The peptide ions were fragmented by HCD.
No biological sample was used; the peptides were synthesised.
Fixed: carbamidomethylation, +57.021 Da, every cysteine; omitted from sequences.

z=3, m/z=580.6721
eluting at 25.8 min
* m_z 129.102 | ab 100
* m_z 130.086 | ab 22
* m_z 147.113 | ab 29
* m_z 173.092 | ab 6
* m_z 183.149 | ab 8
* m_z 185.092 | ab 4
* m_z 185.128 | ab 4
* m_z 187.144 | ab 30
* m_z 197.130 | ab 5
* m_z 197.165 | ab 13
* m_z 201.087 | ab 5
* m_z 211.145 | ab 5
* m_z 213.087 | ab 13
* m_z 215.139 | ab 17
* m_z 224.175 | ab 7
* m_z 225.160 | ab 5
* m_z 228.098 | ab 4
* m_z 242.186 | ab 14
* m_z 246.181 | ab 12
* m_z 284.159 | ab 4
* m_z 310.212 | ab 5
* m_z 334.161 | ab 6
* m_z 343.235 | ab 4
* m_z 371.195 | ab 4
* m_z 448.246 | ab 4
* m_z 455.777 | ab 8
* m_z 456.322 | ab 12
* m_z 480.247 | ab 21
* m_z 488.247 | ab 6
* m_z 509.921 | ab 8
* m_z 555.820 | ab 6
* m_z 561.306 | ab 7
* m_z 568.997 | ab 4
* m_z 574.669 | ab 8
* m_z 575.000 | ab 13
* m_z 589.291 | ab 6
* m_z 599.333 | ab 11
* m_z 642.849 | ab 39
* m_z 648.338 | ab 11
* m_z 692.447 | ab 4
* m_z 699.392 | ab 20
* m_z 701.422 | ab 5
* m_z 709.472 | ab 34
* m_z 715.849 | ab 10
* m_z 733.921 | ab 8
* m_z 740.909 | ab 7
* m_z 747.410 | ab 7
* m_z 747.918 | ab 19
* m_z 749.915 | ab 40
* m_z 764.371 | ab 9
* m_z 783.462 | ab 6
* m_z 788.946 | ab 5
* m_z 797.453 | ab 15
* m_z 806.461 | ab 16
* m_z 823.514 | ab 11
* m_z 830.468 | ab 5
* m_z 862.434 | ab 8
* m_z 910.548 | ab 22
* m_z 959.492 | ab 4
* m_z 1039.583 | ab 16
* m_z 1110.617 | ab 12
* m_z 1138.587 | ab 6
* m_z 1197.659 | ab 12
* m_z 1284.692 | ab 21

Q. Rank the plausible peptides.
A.
* KLTLSSAESNPRPIVK (confidence 99%)

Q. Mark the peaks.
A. 129.102 -> y1-H2O | 749.915 -> y14++ | 642.849 -> b12++ | 709.472 -> y6 | 187.144 -> int LT-CO | 147.113 -> y1 | 910.548 -> y8 | 130.086 -> y1-NH3 | 1284.692 -> b12 | 699.392 -> y13++ | 747.918 -> b14++ | 215.139 -> int LT | 806.461 -> y15++ | 1039.583 -> y9 | 797.453 -> b15++ | 242.186 -> b2 | 575.000 -> p-NH3+++ | 1110.617 -> y10 | 246.181 -> y2 | 456.322 -> b4 | 1197.659 -> y11 | 823.514 -> y7 | 599.333 -> y11++ | 183.149 -> int PI-CO | 455.777 -> y8++ | 574.669 -> p-H2O+++ | 224.175 -> b2-H2O | 740.909 -> y14-H2O++ | 555.820 -> y10++ | 173.092 -> int AE-CO | 197.130 -> int LT-H2O | 310.212 -> int PIV | 201.087 -> int AE | 211.145 -> int PI | 225.160 -> b2-NH3 | 830.468 -> b8 | 701.422 -> b7 | 788.946 -> b15-NH3++ | 692.447 -> y6-NH3 | 343.235 -> b3

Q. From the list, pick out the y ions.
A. y1, y2, y6, y7, y8, y9, y10, y11, y13, y14 and y15.